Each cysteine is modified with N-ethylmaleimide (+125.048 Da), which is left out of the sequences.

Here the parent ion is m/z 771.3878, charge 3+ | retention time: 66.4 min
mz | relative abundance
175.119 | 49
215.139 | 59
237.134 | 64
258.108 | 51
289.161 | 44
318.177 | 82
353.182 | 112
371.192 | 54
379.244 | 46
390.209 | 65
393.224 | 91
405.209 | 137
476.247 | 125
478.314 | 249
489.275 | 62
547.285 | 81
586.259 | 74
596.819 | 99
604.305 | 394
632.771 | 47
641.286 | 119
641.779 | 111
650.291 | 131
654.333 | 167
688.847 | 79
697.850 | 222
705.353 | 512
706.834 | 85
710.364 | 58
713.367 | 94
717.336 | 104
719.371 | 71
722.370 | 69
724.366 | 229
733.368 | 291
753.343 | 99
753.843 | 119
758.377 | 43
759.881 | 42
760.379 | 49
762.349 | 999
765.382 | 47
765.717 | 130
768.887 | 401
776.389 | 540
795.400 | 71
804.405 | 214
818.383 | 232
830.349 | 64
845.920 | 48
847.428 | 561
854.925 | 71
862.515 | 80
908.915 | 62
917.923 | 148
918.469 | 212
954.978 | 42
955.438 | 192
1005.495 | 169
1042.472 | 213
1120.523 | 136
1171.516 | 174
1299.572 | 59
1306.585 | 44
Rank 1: LKHVPSSLGSGEDSAAATGAASGNK
Conf.: very high, 99%
Elemental formula: C95H158N30O37
Monoisotopic mass: 2311.1404 Da
Precursor error: +0.5 ppm
Matched intensity: 63%
From protein: Pleckstrin homology domain-containing family F member 1 homolog (rush, O76902)
Taxon: Drosophila melanogaster
Stretches of unproven order: L1-H3, P5-L8, G9-S10, G11-E12, G23-K25
Fragment ions:
318.18: y3+ +GNK
405.21: y4+ +S
476.25: y5+ +A
547.29: y6+ +A
604.31: y7+ +G
705.35: y8+ +T
353.18: y8++
776.39: y9+ +A
847.43: y10+ +A
918.47: y11+ +A
1005.50: y12+ +S
1120.52: y13+ +D
1306.59: y15+ +GE
917.92: y21++
379.24: b3+ +LKH
478.31: b4+ +V
862.52: b8+
596.82: b12++
654.33: b13++ +D
697.85: b14++ +S
733.37: b15++ +A
768.89: b16++ +A
804.41: b17++ +A
854.93: b18++ +T
758.38: y9-H2O+
908.92: y21-H2O++
688.85: b14-H2O++
724.37: b15-H2O++
759.88: b16-H2O++
760.38: b16-NH3++
795.40: b17-H2O++
845.92: b18-H2O++
765.38: precursor-H2O+++
765.72: precursor-NH3+++
237.13: internal-HV
371.19: internal-VPSS

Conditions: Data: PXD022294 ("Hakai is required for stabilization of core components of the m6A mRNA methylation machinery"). Species of origin: Drosophila melanogaster. Experimental condition: strain: S2R+; material: cells; genotype: control knockdown (lacZ dsRNA). Proteins were subjected to digestion with trypsin. For these measurements the instrument was Q Exactive Plus and fragmentation was done by HCD.